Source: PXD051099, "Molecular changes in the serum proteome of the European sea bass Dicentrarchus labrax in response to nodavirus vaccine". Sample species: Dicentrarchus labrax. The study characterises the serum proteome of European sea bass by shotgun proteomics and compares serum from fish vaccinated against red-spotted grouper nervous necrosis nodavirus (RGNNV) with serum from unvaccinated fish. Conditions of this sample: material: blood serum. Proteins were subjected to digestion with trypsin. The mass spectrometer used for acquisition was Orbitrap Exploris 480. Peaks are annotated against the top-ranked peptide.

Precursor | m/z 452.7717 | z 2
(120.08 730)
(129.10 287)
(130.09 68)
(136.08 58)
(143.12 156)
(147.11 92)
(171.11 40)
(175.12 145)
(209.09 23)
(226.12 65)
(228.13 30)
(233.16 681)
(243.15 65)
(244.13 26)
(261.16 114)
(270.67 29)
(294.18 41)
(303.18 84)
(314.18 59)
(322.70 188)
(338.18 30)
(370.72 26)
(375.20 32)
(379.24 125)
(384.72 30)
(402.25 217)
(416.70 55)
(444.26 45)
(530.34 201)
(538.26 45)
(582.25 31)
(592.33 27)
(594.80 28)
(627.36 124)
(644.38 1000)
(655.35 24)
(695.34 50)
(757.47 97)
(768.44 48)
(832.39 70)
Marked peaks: 175.12 [y1 +R]; 303.18 [y2 +Q]; 402.25 [y3 +V]; 530.34 [y4 +K]; 644.38 [y5 +N]; 322.70 [y5(2+)]; 757.47 [y6 +I]; 379.24 [y6(2+)]; 261.16 [b2 +FI]; 375.20 [b3 +N]; 627.36 [y5-17]; 314.18 [y5-17(2+)]; 370.72 [y6-17(2+)]; 233.16 [a2]; 444.26 [parent-17(2+)]; 228.13 [internal IN]; 243.15 [internal NK]; 120.08 [immonium F]
Assignment: FINKVQR
Probability correct: 99%
Molecular formula: C41H69N13O10 | Precursor mass error: -0.2 ppm | Intensity explained: 75% | Bonds covered: 6 of 6 | From protein: Cystatin fetuin-B-type domain-containing protein (A0A8P4G3X5) | Residues: 120-126 | Precursor neutral mass: 903.529 Da